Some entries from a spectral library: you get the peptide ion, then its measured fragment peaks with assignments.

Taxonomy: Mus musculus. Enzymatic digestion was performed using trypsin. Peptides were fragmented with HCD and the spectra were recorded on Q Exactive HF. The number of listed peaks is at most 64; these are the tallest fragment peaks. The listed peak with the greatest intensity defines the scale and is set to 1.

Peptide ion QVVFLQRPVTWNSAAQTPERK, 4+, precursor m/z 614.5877
```text
pk 101.07 0.343 = a1
pk 102.06 0.170 = imm. E
pk 110.07 0.195
pk 120.08 1.000 = imm. F
pk 129.10 0.324 = y1-H2O
pk 130.07 0.172
pk 130.09 0.201 = y1-NH3
pk 132.08 0.299
pk 136.08 0.244
pk 147.11 0.316 = y1
pk 157.13 0.159
pk 159.09 0.479 = imm. W
pk 173.13 0.550 = internal VT-CO
pk 182.13 0.128
pk 183.11 0.350 = internal VT-H2O
pk 185.13 0.121
pk 200.14 0.469 = a2
pk 201.12 0.440 = internal VT
pk 210.12 0.141 = b2-H2O
pk 219.15 0.129
pk 226.08 0.194
pk 228.13 0.288 = b2
pk 243.11 0.338
pk 265.16 0.119 = y4++
pk 310.18 0.146 = b3-NH3
pk 314.15 0.185
pk 322.16 0.173
pk 393.23 0.118
pk 415.23 0.142 = y7++
pk 457.24 0.137 = b4-NH3
pk 529.23 0.325
pk 529.31 0.565 = y4
pk 575.31 0.132
pk 575.84 0.188 = b10-H2O++
pk 605.80 0.129
pk 606.31 0.208
pk 610.33 0.173 = precursor-NH3++++
pk 623.66 0.130 = y16+++
pk 630.36 0.455 = y5
pk 661.36 0.197 = y17+++
pk 675.81 0.217
pk 710.38 0.235 = y18+++
pk 711.90 0.243
pk 725.90 0.198 = b12-H2O++
pk 743.46 0.198
pk 743.73 0.118
pk 758.42 0.395 = y6
pk 760.41 0.207
pk 769.41 0.267 = b13-H2O++
pk 785.45 0.505
pk 793.43 0.282
pk 804.93 0.125 = b14-H2O++
pk 829.45 0.568 = y7
pk 840.45 0.120 = b15-H2O++
pk 850.94 0.280
pk 877.43 0.131
pk 878.46 0.249
pk 900.48 0.426 = y8
pk 908.44 0.167
pk 958.46 0.208
pk 987.53 0.167 = y9
pk 1016.00 0.147
pk 1029.53 0.312
pk 1041.50 0.125
```
Confidence in the match: 0.99

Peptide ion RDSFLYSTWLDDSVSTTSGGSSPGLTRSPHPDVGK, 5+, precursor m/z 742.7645
```text
pk 102.06 0.107
pk 110.07 0.142 = imm. H
pk 120.08 0.188 = imm. F
pk 129.10 0.172 = y1-H2O
pk 130.07 0.189
pk 130.09 0.120 = y1-NH3
pk 136.08 0.543 = imm. Y
pk 147.11 0.232 = y1
pk 159.09 1.000 = imm. W
pk 189.09 0.106 = internal ST
pk 199.18 0.102
pk 201.12 0.102
pk 215.14 0.106 = internal LT
pk 272.18 0.098
pk 300.08 0.141 = internal DDS-H2O
pk 303.20 0.118 = y3
pk 318.09 0.161 = internal DDS
pk 399.15 0.152
pk 506.24 0.173 = b4
pk 515.28 0.278 = y5
pk 569.77 0.184 = b9-H2O++
pk 593.33 0.223
pk 619.32 0.559 = b5
pk 639.08 0.104
pk 680.87 0.214 = y13++
pk 724.38 0.124
pk 725.38 0.136
pk 734.36 0.180
pk 737.05 0.153
pk 737.35 0.123
pk 737.72 0.145
pk 739.15 0.106
pk 749.39 0.144 = y7
pk 768.40 0.111
pk 782.38 0.431 = b6
pk 786.39 0.127
pk 796.42 0.240 = y16++
pk 807.40 0.127
pk 814.41 0.203
pk 824.93 0.737 = y17++
pk 851.43 0.389
pk 851.77 0.406
pk 861.97 0.197
pk 862.48 0.229
pk 868.44 0.802 = y18++
pk 870.42 0.116
pk 872.45 0.156
pk 872.69 0.153
pk 873.41 0.109
pk 913.45 0.127
pk 918.97 0.510 = y19++
pk 942.47 0.108 = a8
pk 952.45 0.353 = b8-H2O
pk 956.47 0.120
pk 957.50 0.132
pk 969.49 0.326 = y20++
pk 970.47 0.638 = b8
pk 980.49 0.176
pk 986.48 0.151
pk 1013.01 0.667 = y21++
pk 1041.54 0.117
pk 1063.05 0.128
pk 1156.54 0.305 = b9
pk 1221.59 0.172
```
Confidence in the match: 0.99

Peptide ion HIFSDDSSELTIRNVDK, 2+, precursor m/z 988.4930
```text
pk 109.83 0.116
pk 109.88 0.097
pk 109.89 0.024
pk 110.07 0.354 = imm. H
pk 138.07 0.063
pk 147.11 0.026 = y1
pk 178.13 0.048
pk 191.75 0.035
pk 191.86 0.026
pk 206.13 0.026
pk 223.16 1.000 = a2
pk 247.11 0.037
pk 251.15 0.953 = b2
pk 380.21 0.211 = b3-H2O
pk 398.22 0.120 = b3
pk 467.24 0.027 = b4-H2O
pk 475.25 0.034 = y4
pk 485.25 0.044 = b4
pk 600.28 0.117 = b5
pk 631.35 0.085 = y5
pk 715.30 0.149 = b6
pk 744.44 0.042 = y6
pk 802.34 0.029 = b7
pk 808.39 0.037 = b14++
pk 845.48 0.088 = y7
pk 857.93 0.096 = b15++
pk 863.42 0.204 = y15++
pk 906.93 0.027 = b16-NH3++
pk 915.44 0.343 = b16++
pk 919.97 0.157 = y16++
pk 924.45 0.168
pk 958.57 0.094 = y8
pk 959.56 0.032
pk 970.48 0.051
pk 979.49 0.262 = precursor-H2O++
pk 979.98 0.379 = precursor-NH3++
pk 983.50 0.049
pk 983.76 0.078
pk 984.24 0.036
pk 1018.42 0.051 = b9
pk 1087.61 0.034 = y9
pk 1115.56 0.027
pk 1119.24 0.032
pk 1131.49 0.057 = b10
pk 1174.65 0.049 = y10
pk 1199.96 0.041
pk 1232.55 0.033 = b11
pk 1242.30 0.051
pk 1242.64 0.032
pk 1242.97 0.025
pk 1261.68 0.194 = y11
pk 1271.32 0.037
pk 1271.65 0.041
pk 1345.63 0.028 = b12
pk 1376.70 0.168 = y12
pk 1432.64 0.031
pk 1491.74 0.061 = y13
pk 1578.76 0.203 = y14
pk 1579.74 0.224
pk 1580.72 0.075
pk 1597.75 0.087 = b14-H2O
pk 1707.84 0.051
pk 1725.83 0.717 = y15
pk 1838.91 0.038 = y16
```
Confidence in the match: 0.99

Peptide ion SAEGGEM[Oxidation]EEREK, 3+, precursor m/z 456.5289
```text
pk 102.06 0.194 = imm. E
pk 110.07 0.283
pk 127.09 0.148
pk 129.09 0.053
pk 129.10 0.292 = y1-H2O
pk 130.09 0.163 = y1-NH3
pk 131.08 1.000 = a2
pk 147.11 0.199 = y1
pk 155.08 0.077
pk 159.08 0.410 = b2
pk 169.06 0.076 = internal EG-H2O
pk 173.09 0.038
pk 187.07 0.071 = internal EG
pk 214.26 0.165
pk 228.37 0.034
pk 251.15 0.053
pk 392.20 0.058
pk 392.71 0.035
pk 413.22 0.237
pk 439.21 0.042
pk 443.21 0.051
pk 447.75 0.180
pk 450.25 0.071
pk 450.91 0.053
pk 508.74 0.167 = y9-CH4SO++
pk 512.22 0.075 = y8++
pk 512.51 0.045
pk 540.74 0.272 = y9++
pk 561.30 0.097 = y4
pk 564.25 0.360
pk 573.26 0.184 = y10-CH4SO++
pk 596.25 0.275 = y10-H2O++
pk 597.83 0.182
pk 605.26 0.180 = y10++
pk 606.34 0.184
pk 640.78 0.057 = y11++
pk 690.34 0.072 = y5
pk 1080.49 0.042
pk 1254.05 0.050
pk 1350.64 0.043
pk 1413.01 0.047
pk 1413.41 0.044
```
Confidence in the match: 0.99

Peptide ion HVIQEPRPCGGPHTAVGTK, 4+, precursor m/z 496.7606
```text
pk 101.07 0.038 = imm. Q
pk 110.07 0.544 = imm. H
pk 129.10 0.473 = y1-H2O
pk 130.09 0.211 = y1-NH3
pk 136.08 0.061
pk 147.11 0.373 = y1
pk 148.07 0.068
pk 185.17 0.054
pk 200.14 0.080
pk 209.14 0.243 = a2
pk 214.73 0.061
pk 217.13 0.409
pk 237.13 0.165 = b2
pk 245.13 0.310
pk 248.16 0.034 = y2
pk 257.16 0.096
pk 258.14 0.134 = internal VGT
pk 273.12 0.327
pk 275.17 0.194
pk 342.14 0.090
pk 360.15 0.235
pk 386.20 0.068
pk 431.21 0.069
pk 441.21 0.114
pk 442.22 0.124
pk 453.90 0.069
pk 454.23 0.127 = y10-NH3++
pk 459.91 0.128 = y14+++
pk 460.24 0.122
pk 460.90 0.090
pk 470.23 0.077 = b13+++
pk 487.74 0.386
pk 491.25 0.072
pk 492.26 0.110 = precursor-H2O++++
pk 492.51 0.116 = precursor-NH3++++
pk 492.76 0.115 = precursor-NH3++++ M+1
pk 503.92 0.102 = b14+++
pk 521.59 0.074
pk 533.26 0.144
pk 561.27 0.034
pk 576.33 0.075 = y6
pk 583.30 0.098 = y17+++
pk 587.80 0.182 = b11++
pk 588.28 0.181
pk 589.27 0.156
pk 607.31 0.097 = b5
pk 632.33 0.151 = y13-NH3++
pk 633.33 0.191
pk 676.37 0.114
pk 676.86 0.067
pk 689.35 0.077 = y14++
pk 717.31 0.038
pk 718.31 0.171
pk 719.36 0.375
pk 720.36 0.684
pk 732.35 0.062
pk 753.87 0.054 = y15++
pk 809.39 0.058 = y16-NH3++
pk 817.90 0.093 = y16++
pk 846.36 0.091
pk 877.41 0.062
pk 878.40 0.074
pk 894.42 0.166
pk 895.42 1.000
```
Confidence in the match: 0.99

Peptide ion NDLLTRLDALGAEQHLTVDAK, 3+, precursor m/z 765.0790
```text
pk 101.07 0.212 = imm. Q
pk 102.05 0.134 = imm. E
pk 110.07 0.578 = imm. H
pk 120.08 0.253
pk 129.10 0.552 = y1-H2O
pk 130.09 0.302 = y1-NH3
pk 136.08 0.179
pk 143.08 0.427
pk 147.11 0.631 = y1
pk 169.10 0.117
pk 187.14 0.699
pk 191.08 0.456
pk 200.14 0.134 = y2-H2O
pk 203.10 0.131
pk 215.14 0.477
pk 218.15 1.000 = y2
pk 219.08 0.282
pk 230.08 0.209 = b2
pk 231.10 0.178
pk 329.18 0.127
pk 343.16 0.168 = b3
pk 533.29 0.168 = y5
pk 584.80 0.121 = y11++
pk 601.30 0.379
pk 646.38 0.216 = y6
pk 688.71 0.115
pk 727.40 0.116
pk 736.76 0.546
pk 737.09 0.901
pk 751.37 0.127
pk 759.05 0.113
pk 759.41 0.285 = precursor-NH3+++
pk 760.06 0.124
pk 783.44 0.199 = y7
pk 806.42 0.151
pk 815.40 0.157
pk 824.42 0.221 = b15++
pk 880.96 0.120 = b16++
pk 881.48 0.168
pk 886.43 0.237
pk 911.47 0.134
pk 921.44 0.115
pk 922.46 0.130
pk 923.95 0.135
pk 924.47 0.175 = b8-NH3
pk 941.51 0.216 = b8
pk 942.49 0.119
pk 995.51 0.150 = b9-NH3
pk 1012.54 0.285 = b9
pk 1030.53 0.166
pk 1033.50 0.363
pk 1036.47 0.248
pk 1038.54 0.559 = b19++
pk 1104.54 0.145
pk 1149.56 0.209
pk 1150.54 0.136
pk 1168.61 0.150 = y11
pk 1201.59 0.779
pk 1262.64 0.155
pk 1315.63 0.189
pk 1316.62 0.138
pk 1382.69 0.114
pk 1510.79 0.163 = b14
pk 1511.76 0.117
```
Confidence in the match: 0.99